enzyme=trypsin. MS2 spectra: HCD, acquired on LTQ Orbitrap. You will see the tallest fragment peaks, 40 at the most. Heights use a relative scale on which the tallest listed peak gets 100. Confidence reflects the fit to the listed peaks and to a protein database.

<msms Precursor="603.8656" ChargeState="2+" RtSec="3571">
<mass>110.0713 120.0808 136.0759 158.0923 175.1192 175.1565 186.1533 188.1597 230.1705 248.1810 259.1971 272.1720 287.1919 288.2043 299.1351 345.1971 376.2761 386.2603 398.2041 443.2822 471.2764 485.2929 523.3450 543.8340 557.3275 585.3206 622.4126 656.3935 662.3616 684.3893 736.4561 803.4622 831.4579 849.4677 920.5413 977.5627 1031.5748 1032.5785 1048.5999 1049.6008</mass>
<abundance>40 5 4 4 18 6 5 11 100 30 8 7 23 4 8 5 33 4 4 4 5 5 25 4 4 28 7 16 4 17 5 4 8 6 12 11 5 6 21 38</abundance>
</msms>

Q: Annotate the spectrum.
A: 120.0808 immonium F, 230.1705 intact tag, 259.1971 a1, 287.1919 b1, 299.1351 int PSN, 376.2761 y1, 398.2041 int PSNV, 443.2822 a3, 471.2764 b3, 523.3450 y2, 557.3275 a4, 585.3206 b4, 622.4126 y3, 656.3935 a5, 684.3893 b5, 736.4561 y4, 803.4622 a6, 831.4579 b6, 920.5413 y6

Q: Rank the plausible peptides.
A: [TMT6plex]-GPSNVFK[TMT6plex] - 0.99

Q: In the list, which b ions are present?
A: b1, b3, b4, b5 and b6.

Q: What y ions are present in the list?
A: y1, y2, y3, y4 and y6.

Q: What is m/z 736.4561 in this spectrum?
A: m/z 736.4561, ion y4, the last 4 residues (NVFK), charge 1+.

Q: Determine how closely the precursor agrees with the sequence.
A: The calculated m/z comes out at 603.8660, for an error of -0.6 ppm.